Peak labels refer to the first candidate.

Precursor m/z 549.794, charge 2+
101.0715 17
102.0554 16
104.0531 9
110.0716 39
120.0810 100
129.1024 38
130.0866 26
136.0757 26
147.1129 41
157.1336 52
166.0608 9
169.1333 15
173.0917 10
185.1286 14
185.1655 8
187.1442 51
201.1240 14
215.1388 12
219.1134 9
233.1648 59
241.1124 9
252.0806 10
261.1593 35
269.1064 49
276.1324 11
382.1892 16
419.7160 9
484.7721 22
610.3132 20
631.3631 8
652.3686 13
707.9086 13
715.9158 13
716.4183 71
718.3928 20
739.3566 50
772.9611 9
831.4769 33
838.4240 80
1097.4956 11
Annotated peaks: 147.1129 -> y1+ +K; 610.3132 -> y5+; 838.4240 -> y7+ +VE; 419.7160 -> y7++; 261.1593 -> b2+ +FL; 129.1024 -> y1-H2O+; 130.0866 -> y1-NH3+; 233.1648 -> a2+; 102.0554 -> immonium E; 120.0810 -> immonium F
Proposed sequence: FLVECFRGK
Probability correct: 0.99
Theoretical neutral mass: 1097.5692 Da; Intensity explained: 40%; Protein match: Guanine nucleotide-binding protein subunit alpha-13 (Gna13, P27601); Position in protein: 325-333; Observed mass: 1097.573 Da; Order not shown by the fragments: F1-L2, V3-E4, C5-G8

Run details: The sample is from Mus musculus. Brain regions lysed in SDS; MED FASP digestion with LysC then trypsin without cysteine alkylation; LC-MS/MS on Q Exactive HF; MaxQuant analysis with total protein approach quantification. Sample conditions: strain: C57BL/10J; extract: SDS lysate, MED FASP LysC and trypsin digest. Cleavage enzyme: trypsin. Which instrument and fragmentation? Q Exactive HF and HCD.